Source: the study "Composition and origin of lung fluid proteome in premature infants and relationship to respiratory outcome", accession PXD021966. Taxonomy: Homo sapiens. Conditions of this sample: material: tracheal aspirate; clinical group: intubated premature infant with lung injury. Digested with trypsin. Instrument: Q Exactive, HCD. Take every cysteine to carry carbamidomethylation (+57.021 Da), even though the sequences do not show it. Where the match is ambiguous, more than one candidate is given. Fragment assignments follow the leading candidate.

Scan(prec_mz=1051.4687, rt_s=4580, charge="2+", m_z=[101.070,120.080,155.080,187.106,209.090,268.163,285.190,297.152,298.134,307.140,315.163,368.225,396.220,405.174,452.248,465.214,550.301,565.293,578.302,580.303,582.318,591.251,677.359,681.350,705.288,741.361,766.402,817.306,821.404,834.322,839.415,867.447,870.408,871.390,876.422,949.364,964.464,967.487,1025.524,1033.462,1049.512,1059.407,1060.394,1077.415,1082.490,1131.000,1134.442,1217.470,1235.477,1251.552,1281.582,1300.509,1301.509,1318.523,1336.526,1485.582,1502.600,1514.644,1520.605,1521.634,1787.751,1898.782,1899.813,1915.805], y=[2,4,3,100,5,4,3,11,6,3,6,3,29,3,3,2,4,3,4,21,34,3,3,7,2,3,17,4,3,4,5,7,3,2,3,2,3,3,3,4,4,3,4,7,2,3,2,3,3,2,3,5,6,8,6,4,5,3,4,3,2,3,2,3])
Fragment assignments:
* 101.07 = a2
* 120.08 = F immonium
* 155.08 = int(PG)
* 187.11 = y2
* 268.16 = int(PGL)
* 297.15 = y3-H2O
* 298.13 = y3-NH3
* 315.16 = y3
* 396.22 = int(PGLQ)
* 405.17 = b4
* 452.25 = int(PSPGL)
* 565.29 = y6-NH3
* 580.30 = int(PSPGLQ)
* 582.32 = y6
* 591.25 = b5
* 705.29 = b6
* 766.40 = y8
* 817.31 = b7-NH3
* 834.32 = b7
* 867.45 = y9
* 949.36 = b8
* 1025.52 = y11
* 1059.41 = b10-H2O
* 1060.39 = b10-NH3
* 1077.42 = b10
* 1134.44 = b11
* 1217.47 = b12-H2O
* 1235.48 = b12
* 1251.55 = y14-NH3
* 1318.52 = b13-H2O
* 1336.53 = b13
* 1502.60 = b15-H2O
* 1520.61 = b15
* 1787.75 = b18
* 1898.78 = b19-NH3
* 1915.81 = b19
Hits:
#1 AGFEWNEDGAGTTPSPGLQPA - confident, 99%
Modifications: none; Elemental formula: C92H132N24O33; Calculated monoisotopic mass: 2100.9389 Da; Intensity explained: 77%; Bonds covered: 12 of 20; Protein match: Pigment epithelium-derived factor (SERPINF1, P36955); Position in protein: 360-380; Taxon: Homo sapiens; Residues the ladder does not order: A1-E4, G9-A10, P14-S15, P16-L18, P20-A21